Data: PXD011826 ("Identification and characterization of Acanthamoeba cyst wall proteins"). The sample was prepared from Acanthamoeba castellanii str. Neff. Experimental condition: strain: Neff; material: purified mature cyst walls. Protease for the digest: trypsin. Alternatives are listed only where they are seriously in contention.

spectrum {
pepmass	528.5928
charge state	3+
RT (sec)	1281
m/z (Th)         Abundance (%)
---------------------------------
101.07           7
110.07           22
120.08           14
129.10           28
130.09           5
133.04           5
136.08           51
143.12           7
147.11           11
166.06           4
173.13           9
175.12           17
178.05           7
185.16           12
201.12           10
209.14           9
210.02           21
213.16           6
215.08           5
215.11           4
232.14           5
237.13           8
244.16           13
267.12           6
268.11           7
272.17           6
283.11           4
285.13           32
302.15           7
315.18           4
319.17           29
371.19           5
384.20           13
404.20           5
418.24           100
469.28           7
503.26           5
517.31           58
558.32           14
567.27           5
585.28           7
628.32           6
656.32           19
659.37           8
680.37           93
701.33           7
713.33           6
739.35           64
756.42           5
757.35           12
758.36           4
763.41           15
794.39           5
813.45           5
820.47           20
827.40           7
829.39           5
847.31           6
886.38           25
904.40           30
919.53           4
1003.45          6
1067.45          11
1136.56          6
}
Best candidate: FHVGSGATM(ox)YVVSGR (firm, 99%)
Calculated mass: 1582.7562 Da
Explained intensity: 67%
Backbone bonds with an ion: 11 of 14
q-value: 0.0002
Protein's organism: Acanthamoeba castellanii
Neutral mass: 1582.757 Da
Residues the ladder does not order: F1-H2, G4-G6
What each peak is:
immonium H: 110.07
immonium F: 120.08
immonium Y: 136.08
y1: 175.12
internal HV-CO: 209.14
y2-NH3: 215.11
y2: 232.14
internal HV: 237.13
b2: 285.13
y3-NH3: 302.15
y3: 319.17
b3: 384.20
y4: 418.24
y5: 517.31
b6-H2O: 567.27
b6: 585.28
a7: 628.32
b7: 656.32
y6: 680.37
b8-H2O: 739.35
y7-CH4SO: 763.41
y7: 827.40
b9-H2O: 886.38
b9: 904.40
y12-CH4SO: 1136.56